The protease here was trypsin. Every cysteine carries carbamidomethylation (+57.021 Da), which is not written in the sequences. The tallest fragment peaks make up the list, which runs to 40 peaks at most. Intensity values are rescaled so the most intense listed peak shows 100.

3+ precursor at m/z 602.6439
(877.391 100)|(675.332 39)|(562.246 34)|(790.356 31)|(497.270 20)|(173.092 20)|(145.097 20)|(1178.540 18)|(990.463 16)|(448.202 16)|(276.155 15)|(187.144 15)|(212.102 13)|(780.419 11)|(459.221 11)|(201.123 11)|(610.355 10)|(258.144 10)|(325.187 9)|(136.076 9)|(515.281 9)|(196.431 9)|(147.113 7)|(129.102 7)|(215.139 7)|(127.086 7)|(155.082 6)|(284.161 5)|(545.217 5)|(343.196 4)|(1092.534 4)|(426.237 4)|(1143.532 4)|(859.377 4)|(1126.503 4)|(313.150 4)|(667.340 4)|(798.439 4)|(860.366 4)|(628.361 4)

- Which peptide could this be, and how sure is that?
  ATGATLLSTLSDLNGDEK, probability 99%

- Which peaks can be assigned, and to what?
  y8+ = 877.391 | y6+ = 675.332 | y5+ = 562.246 | y7+ = 790.356 | b6-H2O+ = 497.270 | b2+ = 173.092 | a2+ = 145.097 | y11+ = 1178.540 | y9+ = 990.463 | y4+ = 448.202 | y2+ = 276.155 | TL-CO internal = 187.144 | b3-H2O+ = 212.102 | LS internal = 201.123 | b7-H2O+ = 610.355 | y2-H2O+ = 258.144 | b6+ = 515.281 | y1+ = 147.113 | y1-H2O+ = 129.102 | TL internal = 215.139 | b2-H2O+ = 155.082 | y5-NH3+ = 545.217 | GATL internal = 343.196 | y8-H2O+ = 859.377 | b9-H2O+ = 798.439 | y8-NH3+ = 860.366 | b7+ = 628.361